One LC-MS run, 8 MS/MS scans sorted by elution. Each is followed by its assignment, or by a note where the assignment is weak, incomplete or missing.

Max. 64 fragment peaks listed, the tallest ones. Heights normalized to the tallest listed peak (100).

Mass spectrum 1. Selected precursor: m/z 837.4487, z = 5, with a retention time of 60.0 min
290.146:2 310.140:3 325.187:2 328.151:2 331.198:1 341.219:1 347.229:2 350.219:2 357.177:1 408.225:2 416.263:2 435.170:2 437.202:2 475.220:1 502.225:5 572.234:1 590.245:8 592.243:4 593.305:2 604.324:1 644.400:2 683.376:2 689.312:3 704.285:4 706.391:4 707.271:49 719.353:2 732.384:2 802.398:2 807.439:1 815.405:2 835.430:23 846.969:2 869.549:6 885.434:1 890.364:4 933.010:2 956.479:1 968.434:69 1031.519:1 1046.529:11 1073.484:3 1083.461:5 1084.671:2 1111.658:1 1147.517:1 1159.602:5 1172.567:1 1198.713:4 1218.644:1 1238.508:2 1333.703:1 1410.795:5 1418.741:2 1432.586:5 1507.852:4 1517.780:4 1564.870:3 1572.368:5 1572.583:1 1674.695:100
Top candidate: IHVENLEPNITTGVPTEFDVITAGAGPPN[+0.9840]NSKPKPTVTVK
Reliability: likely
Competing matches: IHVENLEPNITTGVPTEFDVITAGAGPPNN[+0.9840]SKPKPTVTVK - long shot
Labelled peaks, taking the likeliest candidate:
310.140 internal PPN[+0.9840]
325.187 internal PNI
328.151 internal PTE
347.229 y3
350.219 b3
357.177 internal ENL
475.220 internal PTEF
590.245 internal PTEFD
593.305 b5
644.400 y6
689.312 internal PTEFDV
706.391 b6
807.439 a7
835.430 b7
846.969 y17^2+
869.549 y8
933.010 y19^2+
1046.529 b9
1084.671 y10
1159.602 b10
1198.713 y11
1333.703 y26^2+
1410.795 y13
1418.741 b13
1507.852 y14
1517.780 b14
1564.870 y15

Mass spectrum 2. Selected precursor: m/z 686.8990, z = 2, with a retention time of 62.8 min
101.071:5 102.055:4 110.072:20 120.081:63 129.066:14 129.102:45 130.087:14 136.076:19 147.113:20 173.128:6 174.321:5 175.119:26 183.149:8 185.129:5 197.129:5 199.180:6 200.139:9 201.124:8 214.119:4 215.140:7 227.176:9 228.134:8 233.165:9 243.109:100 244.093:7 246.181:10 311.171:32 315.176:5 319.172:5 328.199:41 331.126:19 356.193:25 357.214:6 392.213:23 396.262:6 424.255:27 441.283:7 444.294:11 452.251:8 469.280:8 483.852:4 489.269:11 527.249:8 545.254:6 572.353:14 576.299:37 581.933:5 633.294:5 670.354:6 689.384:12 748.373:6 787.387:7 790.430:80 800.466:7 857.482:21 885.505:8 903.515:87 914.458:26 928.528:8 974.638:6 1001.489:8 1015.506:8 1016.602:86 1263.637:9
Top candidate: AGNILLTLSNEVK with an M+1 precursor
Reliability: near certain
Labelled peaks:
101.071 a2
102.055 immonium E
129.066 b2
129.102 y1-H2O
130.087 y1-NH3
147.113 y1
173.128 internal LS-CO
197.129 internal LT-H2O
199.180 internal IL-CO
200.139 internal NI-CO
201.124 internal LS
215.140 internal LT
227.176 internal IL
228.134 internal NI
243.109 b3
244.093 internal NE
246.181 y2
328.199 a4
331.126 internal SNE
356.193 b4
357.214 y3-H2O
441.283 a5
452.251 b5-NH3
469.280 b5
489.269 y4
576.299 y5
689.384 y6
790.430 y7
885.505 y8-H2O
903.515 y8
1016.602 y9

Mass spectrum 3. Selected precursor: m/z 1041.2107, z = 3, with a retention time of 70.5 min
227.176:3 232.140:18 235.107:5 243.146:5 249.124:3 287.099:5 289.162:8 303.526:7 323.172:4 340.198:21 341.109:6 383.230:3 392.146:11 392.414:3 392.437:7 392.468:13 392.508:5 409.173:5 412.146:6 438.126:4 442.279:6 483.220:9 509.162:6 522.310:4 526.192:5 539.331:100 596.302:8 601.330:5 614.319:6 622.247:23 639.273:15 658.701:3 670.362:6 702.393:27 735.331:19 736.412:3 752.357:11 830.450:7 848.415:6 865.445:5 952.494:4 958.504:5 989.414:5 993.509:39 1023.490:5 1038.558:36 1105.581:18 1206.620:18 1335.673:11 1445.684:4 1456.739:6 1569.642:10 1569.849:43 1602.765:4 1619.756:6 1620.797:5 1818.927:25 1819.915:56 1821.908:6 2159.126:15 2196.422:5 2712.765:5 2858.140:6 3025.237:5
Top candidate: NGDAAN[-17.0265]ILLVPNKPLC[+57.0215]LETFQQYPPLGR
Reliability: toss-up
Competing matches: N[-17.0265]GDAANILLVPNKPLC[+57.0215]LETFQQYPPLGR - long shot
Labelled peaks, taking the likeliest candidate:
227.176 internal IL
232.140 y2
243.146 internal NK
249.124 internal TF
287.099 b3
340.198 internal PNK
341.109 b4-NH3
412.146 b5-NH3
442.279 y4
509.162 b6-NH3
522.310 y5-NH3
526.192 b6
539.331 y5
622.247 b7-NH3
639.273 b7
702.393 y6
735.331 b8-NH3
752.357 b8
830.450 y7
848.415 b9-NH3
865.445 b9
958.504 y8
1105.581 y9
1206.620 y10
1335.673 y11
1818.927 y15

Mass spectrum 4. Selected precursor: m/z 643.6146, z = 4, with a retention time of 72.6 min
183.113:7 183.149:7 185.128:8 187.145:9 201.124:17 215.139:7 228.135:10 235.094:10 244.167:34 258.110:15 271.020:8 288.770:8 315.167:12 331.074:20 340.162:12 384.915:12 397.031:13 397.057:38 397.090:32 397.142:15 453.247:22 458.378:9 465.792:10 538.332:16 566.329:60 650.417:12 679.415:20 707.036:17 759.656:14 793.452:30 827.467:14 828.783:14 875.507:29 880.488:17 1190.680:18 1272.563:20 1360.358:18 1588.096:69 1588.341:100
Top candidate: LPNQLINSLSSTLQSVFNKKNPK with an M+1 precursor
Reliability: very likely
Labelled peaks:
183.149 a2
244.167 y2
315.167 internal INS
340.162 internal PNQ
453.247 b4
538.332 a5
566.329 b5
679.415 b6
793.452 b7
875.507 y7
880.488 b8

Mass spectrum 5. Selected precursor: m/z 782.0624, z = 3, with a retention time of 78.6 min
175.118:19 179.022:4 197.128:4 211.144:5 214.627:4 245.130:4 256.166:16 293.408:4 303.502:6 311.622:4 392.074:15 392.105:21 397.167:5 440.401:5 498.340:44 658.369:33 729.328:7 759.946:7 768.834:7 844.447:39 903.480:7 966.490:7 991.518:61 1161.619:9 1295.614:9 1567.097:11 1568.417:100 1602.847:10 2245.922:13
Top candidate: GVVIGSPTEGNN[+0.9840]GGLFWC[+57.0215]PLLR
Reliability: likely
Competing matches: GVVIGSPTEGN[+0.9840]NGGLFWC[+57.0215]PLLR - long shot
Labelled peaks, taking the likeliest candidate:
175.118 y1
211.144 internal PL
256.166 b3
498.340 y4
658.369 y5
844.447 y6
991.518 y7
1161.619 y9

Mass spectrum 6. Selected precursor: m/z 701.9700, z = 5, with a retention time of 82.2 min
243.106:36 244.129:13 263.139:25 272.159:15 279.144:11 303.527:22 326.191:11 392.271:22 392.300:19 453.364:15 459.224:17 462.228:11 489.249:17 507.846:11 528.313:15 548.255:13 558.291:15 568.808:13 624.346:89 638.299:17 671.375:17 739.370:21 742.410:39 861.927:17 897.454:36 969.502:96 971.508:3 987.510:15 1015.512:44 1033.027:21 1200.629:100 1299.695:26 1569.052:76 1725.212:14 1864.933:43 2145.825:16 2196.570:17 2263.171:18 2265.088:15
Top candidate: LPFVDVATGSLGQGVSIAAGMAYVGKYIDKASYR with an M+1 precursor
Reliability: toss-up
Labelled peaks:
243.106 internal GQG
244.129 internal DK
263.139 internal YV
272.159 internal VAT
459.224 internal PFVD
558.291 internal PFVDV
624.346 y5
671.375 b6
739.370 y6
742.410 b7
969.502 b10-H2O
987.510 b10
1015.512 y8
1200.629 y10
1299.695 y11

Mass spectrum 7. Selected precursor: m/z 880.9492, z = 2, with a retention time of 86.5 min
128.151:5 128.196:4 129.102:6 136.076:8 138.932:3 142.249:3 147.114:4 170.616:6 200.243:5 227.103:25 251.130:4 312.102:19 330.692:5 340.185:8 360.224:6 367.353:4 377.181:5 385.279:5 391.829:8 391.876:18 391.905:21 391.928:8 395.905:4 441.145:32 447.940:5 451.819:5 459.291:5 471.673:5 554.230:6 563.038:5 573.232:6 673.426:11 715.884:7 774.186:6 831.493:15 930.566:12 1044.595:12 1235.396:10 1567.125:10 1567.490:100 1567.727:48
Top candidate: C[+39.9949]APELYNVASTLVNVK
Reliability: likely
Labelled peaks:
129.102 y1-H2O
136.076 immonium Y
147.114 y1
312.102 b3
340.185 internal PEL
360.224 y3
377.181 internal YNV
441.145 b4
459.291 y4
554.230 b5
673.426 y6
831.493 y8
930.566 y9
1044.595 y10

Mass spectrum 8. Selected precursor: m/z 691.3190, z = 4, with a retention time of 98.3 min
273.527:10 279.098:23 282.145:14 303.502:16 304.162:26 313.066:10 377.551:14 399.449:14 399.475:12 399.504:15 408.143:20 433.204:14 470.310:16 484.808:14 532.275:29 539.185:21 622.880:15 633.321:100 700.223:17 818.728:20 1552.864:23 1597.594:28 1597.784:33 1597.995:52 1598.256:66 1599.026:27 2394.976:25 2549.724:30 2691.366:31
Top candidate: YDEMVDAMKEVVEM[+15.9949]AEELTVEER with an M+1 precursor
Reliability: toss-up
Competing matches: YDEMVDAM[+15.9949]KEVVEMAEELTVEER with an M+1 precursor - long shot
Labelled peaks, taking the likeliest candidate:
279.098 b2
304.162 y2
408.143 b3
433.204 y3
532.275 y4
539.185 b4
633.321 y5

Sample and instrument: Sample source (organism): Schistosoma mansoni. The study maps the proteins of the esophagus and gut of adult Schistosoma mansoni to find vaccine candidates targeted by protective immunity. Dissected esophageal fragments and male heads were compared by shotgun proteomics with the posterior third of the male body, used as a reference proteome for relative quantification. Experimental condition: material: esophageal fragment; time: adult, 45 days after mouse infection. Peptides were produced with trypsin as the protease.